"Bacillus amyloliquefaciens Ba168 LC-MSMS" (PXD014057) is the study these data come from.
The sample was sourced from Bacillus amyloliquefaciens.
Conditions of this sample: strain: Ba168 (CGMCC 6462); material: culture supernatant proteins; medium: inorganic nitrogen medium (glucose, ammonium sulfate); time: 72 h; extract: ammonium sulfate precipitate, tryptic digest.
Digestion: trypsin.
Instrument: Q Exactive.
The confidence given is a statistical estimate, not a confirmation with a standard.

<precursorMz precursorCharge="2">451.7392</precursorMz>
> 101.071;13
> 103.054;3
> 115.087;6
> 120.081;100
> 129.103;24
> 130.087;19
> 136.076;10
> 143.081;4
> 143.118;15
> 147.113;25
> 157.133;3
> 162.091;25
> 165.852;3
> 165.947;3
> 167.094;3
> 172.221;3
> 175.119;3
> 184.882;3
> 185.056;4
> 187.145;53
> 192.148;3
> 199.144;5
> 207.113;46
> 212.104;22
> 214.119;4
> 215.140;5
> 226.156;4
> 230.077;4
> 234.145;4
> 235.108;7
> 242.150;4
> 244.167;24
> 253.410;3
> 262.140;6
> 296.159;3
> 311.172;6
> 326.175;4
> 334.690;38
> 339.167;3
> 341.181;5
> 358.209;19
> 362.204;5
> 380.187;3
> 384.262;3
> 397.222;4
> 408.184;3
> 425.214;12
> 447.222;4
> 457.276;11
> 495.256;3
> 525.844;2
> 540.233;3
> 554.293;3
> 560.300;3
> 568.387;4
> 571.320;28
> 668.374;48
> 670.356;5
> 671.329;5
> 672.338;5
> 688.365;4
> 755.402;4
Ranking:
- FSPNVNPK - secure
Monoisotopic mass: 901.4658 Da
Bonds covered: 7 of 7
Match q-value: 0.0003
Observed mass: 901.464 Da
Stretches of unproven order: none
Assigned peaks:
> 101.071;13 ?
> 103.054;3 ?
> 115.087;6 ?
> 120.081;100 immonium F
> 129.103;24 y1-H2O
> 130.087;19 y1-NH3
> 136.076;10 ?
> 143.081;4 ?
> 143.118;15 ?
> 147.113;25 y1
> 157.133;3 ?
> 162.091;25 ?
> 165.852;3 ?
> 165.947;3 ?
> 167.094;3 ?
> 172.221;3 ?
> 175.119;3 ?
> 184.882;3 ?
> 185.056;4 ?
> 187.145;53 ?
> 192.148;3 ?
> 199.144;5 ?
> 207.113;46 a2
> 212.104;22 internal PN
> 214.119;4 internal NV
> 215.140;5 ?
> 226.156;4 y2-H2O
> 230.077;4 ?
> 234.145;4 ?
> 235.108;7 b2
> 242.150;4 ?
> 244.167;24 y2
> 253.410;3 ?
> 262.140;6 ?
> 296.159;3 ?
> 311.172;6 internal PNV
> 326.175;4 y6-NH3(2+)
> 334.690;38 y6(2+)
> 339.167;3 ?
> 341.181;5 y3-NH3
> 358.209;19 y3
> 362.204;5 ?
> 380.187;3 ?
> 384.262;3 ?
> 397.222;4 ?
> 408.184;3 ?
> 425.214;12 internal PNVN
> 447.222;4 ?
> 457.276;11 y4
> 495.256;3 ?
> 525.844;2 ?
> 540.233;3 ?
> 554.293;3 y5-NH3
> 560.300;3 ?
> 568.387;4 ?
> 571.320;28 y5
> 668.374;48 y6
> 670.356;5 ?
> 671.329;5 ?
> 672.338;5 ?
> 688.365;4 ?
> 755.402;4 y7